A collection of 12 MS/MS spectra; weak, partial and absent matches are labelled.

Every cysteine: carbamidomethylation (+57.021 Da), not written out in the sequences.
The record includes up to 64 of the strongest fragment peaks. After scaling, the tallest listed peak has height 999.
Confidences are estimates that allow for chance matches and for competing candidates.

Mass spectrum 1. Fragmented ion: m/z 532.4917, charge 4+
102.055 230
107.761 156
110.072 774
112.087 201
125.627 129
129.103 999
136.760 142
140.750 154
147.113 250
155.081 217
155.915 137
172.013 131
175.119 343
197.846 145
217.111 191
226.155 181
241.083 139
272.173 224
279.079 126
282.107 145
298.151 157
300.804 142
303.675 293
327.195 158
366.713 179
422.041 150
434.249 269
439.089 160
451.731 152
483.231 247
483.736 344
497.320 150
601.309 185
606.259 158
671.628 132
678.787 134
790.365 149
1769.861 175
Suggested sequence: unassigned

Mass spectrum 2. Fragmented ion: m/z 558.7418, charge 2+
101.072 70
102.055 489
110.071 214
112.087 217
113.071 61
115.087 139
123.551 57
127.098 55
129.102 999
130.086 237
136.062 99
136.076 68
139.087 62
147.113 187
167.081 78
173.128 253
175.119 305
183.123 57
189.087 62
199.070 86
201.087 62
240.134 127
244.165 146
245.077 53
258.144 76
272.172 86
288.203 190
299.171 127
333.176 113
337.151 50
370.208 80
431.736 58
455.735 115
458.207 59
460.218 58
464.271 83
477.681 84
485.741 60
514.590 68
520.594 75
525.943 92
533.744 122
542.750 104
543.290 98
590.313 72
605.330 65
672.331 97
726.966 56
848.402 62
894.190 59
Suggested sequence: unassigned

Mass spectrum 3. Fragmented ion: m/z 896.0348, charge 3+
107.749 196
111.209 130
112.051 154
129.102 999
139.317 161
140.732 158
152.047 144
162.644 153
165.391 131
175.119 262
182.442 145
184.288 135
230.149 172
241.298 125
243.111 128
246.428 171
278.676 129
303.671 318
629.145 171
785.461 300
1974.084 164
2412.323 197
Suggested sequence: unassigned

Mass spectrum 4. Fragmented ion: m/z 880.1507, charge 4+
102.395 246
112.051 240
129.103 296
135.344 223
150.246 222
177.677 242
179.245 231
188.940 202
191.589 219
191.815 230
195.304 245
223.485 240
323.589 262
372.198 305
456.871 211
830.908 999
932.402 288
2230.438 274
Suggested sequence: none found

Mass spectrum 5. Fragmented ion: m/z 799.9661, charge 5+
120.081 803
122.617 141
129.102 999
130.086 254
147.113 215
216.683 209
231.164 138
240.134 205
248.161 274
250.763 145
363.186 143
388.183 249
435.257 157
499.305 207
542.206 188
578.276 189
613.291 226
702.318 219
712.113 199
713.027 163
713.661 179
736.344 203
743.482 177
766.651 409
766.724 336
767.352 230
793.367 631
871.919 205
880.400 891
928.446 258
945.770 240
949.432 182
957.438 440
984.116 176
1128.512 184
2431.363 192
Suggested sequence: not identified

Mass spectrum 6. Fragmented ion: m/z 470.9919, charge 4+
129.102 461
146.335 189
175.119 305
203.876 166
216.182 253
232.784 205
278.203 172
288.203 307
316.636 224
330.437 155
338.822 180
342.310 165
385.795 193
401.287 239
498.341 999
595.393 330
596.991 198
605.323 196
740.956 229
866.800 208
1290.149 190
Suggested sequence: none found

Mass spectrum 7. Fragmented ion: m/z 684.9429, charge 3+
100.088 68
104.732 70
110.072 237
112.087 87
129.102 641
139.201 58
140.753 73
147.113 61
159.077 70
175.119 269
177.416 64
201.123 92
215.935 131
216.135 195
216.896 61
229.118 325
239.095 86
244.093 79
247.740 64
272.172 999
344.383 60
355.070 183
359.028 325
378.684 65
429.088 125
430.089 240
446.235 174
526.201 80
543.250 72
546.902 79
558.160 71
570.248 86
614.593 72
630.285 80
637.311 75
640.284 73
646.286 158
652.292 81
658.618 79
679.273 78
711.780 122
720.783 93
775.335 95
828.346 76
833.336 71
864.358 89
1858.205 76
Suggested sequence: no reliable match

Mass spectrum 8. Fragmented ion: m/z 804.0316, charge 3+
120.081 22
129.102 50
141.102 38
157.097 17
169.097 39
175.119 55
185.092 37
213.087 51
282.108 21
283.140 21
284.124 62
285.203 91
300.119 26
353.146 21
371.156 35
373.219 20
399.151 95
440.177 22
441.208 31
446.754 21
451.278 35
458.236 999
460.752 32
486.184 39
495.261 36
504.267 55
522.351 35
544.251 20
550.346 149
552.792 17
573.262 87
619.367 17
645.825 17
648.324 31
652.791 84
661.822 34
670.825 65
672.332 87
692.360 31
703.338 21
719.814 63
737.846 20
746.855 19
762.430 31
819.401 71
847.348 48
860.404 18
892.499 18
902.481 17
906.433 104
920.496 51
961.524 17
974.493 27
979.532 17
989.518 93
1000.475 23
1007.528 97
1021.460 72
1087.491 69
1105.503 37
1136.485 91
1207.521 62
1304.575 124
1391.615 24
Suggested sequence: not identified

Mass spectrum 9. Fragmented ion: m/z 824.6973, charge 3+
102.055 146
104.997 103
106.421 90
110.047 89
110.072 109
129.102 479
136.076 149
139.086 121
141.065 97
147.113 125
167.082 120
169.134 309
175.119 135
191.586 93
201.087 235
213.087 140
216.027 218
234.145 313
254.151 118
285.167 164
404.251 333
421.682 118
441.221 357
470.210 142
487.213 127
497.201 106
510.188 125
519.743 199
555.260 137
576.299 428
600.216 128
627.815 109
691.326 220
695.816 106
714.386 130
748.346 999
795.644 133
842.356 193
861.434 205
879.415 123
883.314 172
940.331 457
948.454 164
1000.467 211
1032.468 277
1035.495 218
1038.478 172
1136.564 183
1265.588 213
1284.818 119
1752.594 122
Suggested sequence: no confident match

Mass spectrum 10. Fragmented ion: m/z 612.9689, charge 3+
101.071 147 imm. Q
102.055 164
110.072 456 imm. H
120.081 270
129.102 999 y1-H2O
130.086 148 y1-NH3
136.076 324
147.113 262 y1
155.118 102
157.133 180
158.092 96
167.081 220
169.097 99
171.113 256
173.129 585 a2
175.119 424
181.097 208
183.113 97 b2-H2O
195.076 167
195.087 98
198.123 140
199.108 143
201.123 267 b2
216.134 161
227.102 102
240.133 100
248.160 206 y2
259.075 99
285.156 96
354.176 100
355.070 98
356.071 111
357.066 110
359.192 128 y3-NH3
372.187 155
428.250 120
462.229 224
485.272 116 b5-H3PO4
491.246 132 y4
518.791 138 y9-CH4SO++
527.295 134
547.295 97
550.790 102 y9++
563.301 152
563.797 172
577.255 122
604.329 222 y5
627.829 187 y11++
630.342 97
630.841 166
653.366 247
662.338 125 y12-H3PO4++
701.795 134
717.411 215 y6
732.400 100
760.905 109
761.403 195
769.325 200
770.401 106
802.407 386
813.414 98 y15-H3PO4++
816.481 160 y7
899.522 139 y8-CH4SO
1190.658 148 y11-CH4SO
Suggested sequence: ISSKS(+79.97)PGHM(+15.99)VILDQTK
Estimated confidence: good
Matched intensity: 43%; Bond coverage: 9 of 15; Order not shown by the fragments: I1-S2, S3-S5, P6-G7, H8-M9, D13-Q14

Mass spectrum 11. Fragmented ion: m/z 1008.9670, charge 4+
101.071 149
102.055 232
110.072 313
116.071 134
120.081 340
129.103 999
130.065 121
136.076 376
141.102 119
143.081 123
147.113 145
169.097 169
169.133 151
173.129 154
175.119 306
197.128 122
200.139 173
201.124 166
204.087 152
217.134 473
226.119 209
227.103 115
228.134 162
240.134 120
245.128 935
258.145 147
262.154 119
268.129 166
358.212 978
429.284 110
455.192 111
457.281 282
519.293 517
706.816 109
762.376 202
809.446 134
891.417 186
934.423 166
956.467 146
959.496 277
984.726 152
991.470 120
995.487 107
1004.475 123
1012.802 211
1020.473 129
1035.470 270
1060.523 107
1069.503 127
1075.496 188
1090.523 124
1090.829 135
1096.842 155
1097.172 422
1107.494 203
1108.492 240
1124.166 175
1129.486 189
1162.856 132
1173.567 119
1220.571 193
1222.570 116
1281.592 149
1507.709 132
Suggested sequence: no peptide assigned

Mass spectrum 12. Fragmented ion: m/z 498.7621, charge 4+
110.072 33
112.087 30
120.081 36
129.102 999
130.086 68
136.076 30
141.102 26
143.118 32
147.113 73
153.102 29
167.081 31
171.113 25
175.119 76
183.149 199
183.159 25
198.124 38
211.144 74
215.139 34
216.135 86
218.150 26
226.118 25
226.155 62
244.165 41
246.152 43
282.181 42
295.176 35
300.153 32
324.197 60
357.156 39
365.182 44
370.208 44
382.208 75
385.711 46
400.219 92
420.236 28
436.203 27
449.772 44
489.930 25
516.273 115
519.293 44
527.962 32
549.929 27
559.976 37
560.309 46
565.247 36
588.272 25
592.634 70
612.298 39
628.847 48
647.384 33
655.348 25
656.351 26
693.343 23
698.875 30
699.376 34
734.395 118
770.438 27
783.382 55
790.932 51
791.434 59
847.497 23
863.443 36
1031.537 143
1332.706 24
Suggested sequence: unknown

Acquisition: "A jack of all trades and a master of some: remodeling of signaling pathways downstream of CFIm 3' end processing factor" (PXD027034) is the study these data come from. The sample is from Homo sapiens. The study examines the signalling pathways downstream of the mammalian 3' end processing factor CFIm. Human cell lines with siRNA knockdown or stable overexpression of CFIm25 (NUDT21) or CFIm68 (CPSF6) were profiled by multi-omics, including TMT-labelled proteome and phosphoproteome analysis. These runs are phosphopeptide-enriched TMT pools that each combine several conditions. Acquisition instrument: Q Exactive HF.